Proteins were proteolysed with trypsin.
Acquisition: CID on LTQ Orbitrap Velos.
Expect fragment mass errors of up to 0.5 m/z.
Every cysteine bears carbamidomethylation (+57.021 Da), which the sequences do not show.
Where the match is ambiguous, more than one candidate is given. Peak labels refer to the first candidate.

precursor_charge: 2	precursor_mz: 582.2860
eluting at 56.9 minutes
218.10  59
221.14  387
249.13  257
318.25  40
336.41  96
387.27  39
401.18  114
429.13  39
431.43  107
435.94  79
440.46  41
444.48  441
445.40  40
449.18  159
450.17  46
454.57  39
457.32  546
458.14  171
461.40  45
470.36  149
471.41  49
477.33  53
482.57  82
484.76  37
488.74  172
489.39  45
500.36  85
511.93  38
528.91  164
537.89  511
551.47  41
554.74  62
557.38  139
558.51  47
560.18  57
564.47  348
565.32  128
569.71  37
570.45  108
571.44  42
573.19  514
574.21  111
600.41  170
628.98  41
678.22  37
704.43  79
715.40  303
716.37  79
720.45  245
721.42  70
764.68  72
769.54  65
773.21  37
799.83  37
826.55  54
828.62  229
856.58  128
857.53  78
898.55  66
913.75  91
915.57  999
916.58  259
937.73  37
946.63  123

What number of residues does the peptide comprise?
10 residues in total.

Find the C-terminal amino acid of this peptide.
It is alanine (A).

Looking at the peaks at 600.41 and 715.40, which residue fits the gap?
The spacing of 114.99 matches aspartate (D), whose residue mass is 115.03.

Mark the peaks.
218.10 = y2 +QA, 444.48 = y4 +PE, 600.41 = y5 +R, 715.40 = y6 +D, 828.62 = y7 +L, 915.57 = y8 +S, 249.13 = b2 +TF, 336.41 = b3 +S, 449.18 = b4 +L, 564.47 = b5 +D, 720.45 = b6 +R, 946.63 = b8 +PE, 537.89 = b9^2+ +Q, 898.55 = y8-NH3, 318.25 = b3-H2O, 431.43 = b4-H2O, 221.14 = a2, 573.19 = parent-H2O^2+, 445.40 = y4 13C, 450.17 = b4 13C, 565.32 = b5 13C, 716.37 = y6 13C, 721.42 = b6 13C, 916.58 = y8 13C

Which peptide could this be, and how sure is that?
  TFSLDRPEQA | 99%

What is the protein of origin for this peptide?
Conserved domain protein (MXAN_5024, Q1D2E4), residues 345 to 354.

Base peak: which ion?
The m/z 915.57 peak is y8, meaning the last 8 residues (SLDRPEQA), charge 1+.